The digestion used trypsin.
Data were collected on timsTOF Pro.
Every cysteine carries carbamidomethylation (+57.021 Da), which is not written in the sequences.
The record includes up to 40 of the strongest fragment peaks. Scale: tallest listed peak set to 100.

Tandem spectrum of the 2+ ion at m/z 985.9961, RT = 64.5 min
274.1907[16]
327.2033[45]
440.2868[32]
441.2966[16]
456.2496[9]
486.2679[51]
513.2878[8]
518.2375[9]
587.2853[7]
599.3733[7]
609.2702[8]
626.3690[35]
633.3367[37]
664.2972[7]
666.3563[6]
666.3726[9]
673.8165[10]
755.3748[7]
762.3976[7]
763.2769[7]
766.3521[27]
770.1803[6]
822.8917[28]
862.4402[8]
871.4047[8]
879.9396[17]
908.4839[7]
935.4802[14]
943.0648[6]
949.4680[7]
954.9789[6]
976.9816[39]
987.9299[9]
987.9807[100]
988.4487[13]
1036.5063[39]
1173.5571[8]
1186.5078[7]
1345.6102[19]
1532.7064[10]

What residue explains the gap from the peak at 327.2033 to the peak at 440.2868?
The distance between the peaks is 113.0835, which fits the residue mass of leucine or isoleucine (L/I), 113.0841.

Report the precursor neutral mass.
1969.978 Da; that is (m/z − 1.00728) times 2.

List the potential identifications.
NVIIWGN[Deamidated]HSSTQFPDVR
Est. probability: 98%

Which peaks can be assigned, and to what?
486.27: y4 | 327.20: b3 | 1036.51: y9 | 976.98: parent-18^2 | 633.34: y5 | 626.37: b5 | 440.29: b4 | 822.89: y14^2 | 766.35: y13^2 | 1345.61: y12 | 274.19: y2 | 935.48: b8 | 862.44: y7 | 1173.56: y10 | 587.29: y10^2 | 664.30: y12-18^2 | 949.47: y8 | 666.36: b6-17